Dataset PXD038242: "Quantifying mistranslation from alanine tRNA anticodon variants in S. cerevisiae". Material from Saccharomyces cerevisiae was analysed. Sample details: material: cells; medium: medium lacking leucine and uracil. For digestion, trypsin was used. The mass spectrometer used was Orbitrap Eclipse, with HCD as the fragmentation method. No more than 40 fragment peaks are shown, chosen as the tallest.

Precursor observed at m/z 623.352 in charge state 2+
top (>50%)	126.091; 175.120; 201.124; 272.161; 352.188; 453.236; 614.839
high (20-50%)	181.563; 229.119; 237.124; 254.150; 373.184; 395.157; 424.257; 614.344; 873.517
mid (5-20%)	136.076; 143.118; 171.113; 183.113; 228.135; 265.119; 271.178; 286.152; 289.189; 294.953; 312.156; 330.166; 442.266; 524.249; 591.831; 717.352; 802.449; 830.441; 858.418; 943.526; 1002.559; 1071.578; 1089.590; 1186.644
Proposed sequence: RTDSK(+42.01)SILQR, probability 99%
Modified residues: acetylation on K5 | Chemical formula: C51H92N18O18 | Share of listed intensity explained: 40% | Cleavages seen: 6 of 9
Fragment ions:
- precursor-17(2+), 614.839
- imm. K(ac)-17, 126.091
- y(1), 175.120
- y(7), 873.517
- b(3), 373.184
- precursor-18(2+), 614.344
- y(9), 1089.590
- b(9), 1071.578
- b(7), 830.441
- imm. K(ac), 143.118
- b(8), 943.526
- b(6), 717.352
- internal SILQ, 442.266
- a(7), 802.449
- y(2)-17, 286.152